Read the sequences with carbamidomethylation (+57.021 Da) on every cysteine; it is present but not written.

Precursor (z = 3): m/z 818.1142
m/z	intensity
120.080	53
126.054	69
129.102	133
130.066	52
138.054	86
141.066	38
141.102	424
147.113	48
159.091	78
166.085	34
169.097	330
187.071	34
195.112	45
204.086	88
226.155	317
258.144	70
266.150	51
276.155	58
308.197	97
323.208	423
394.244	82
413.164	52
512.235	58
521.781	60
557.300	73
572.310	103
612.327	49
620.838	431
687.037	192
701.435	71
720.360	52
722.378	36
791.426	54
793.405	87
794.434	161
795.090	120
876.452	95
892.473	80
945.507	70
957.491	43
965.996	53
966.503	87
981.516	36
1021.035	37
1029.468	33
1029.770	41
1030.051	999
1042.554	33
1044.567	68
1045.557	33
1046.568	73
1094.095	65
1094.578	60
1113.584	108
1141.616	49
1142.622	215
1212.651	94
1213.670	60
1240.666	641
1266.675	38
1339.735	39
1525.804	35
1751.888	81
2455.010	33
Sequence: APPKPPLPEGEVPPPRPPPPEEK - 0.99
Modifications: none
Monoisotopic mass: 2451.3162 Da
Precursor error: +1.9 ppm
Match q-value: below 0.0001
From protein: Vinculin (VCL, P18206)
Location: 859-881
Species: Homo sapiens
Termini: one end was not made by the enzyme
Annotation:
- 129.102: y1-H2O
- 130.066: y2-NH3++
- 141.102: a2
- 147.113: y1
- 169.097: b2
- 187.071: internal-EG
- 195.112: internal-PP
- 226.155: internal-PK
- 258.144: y2-H2O
- 266.150: b3
- 276.155: y2
- 308.197: internal-PPL
- 323.208: internal-PPK
- 394.244: b4
- 413.164: internal-PEGE
- 512.235: internal-PEGEV
- 557.300: b11++
- 572.310: y10++
- 612.327: y11-NH3++
- 620.838: y11++
- 701.435: b7
- 793.405: y7
- 794.434: y22+++
- 876.452: y16++
- 981.516: y18++
- 1021.035: y19-H2O++
- 1030.051: y19++
- 1046.568: y9
- 1094.095: y20++
- 1113.584: b11
- 1142.622: y21++
- 1212.651: b12
- 1240.666: y11
- 1339.735: y12
- 1525.804: y14
- 1751.888: y16

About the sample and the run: Taxon: Homo sapiens. The sample: material: L-PRF conditioned medium; extract: conditioned medium, 3 kDa ultrafiltration. The proteins had been digested by trypsin. MS2 spectra: HCD, acquired on LTQ Orbitrap Elite.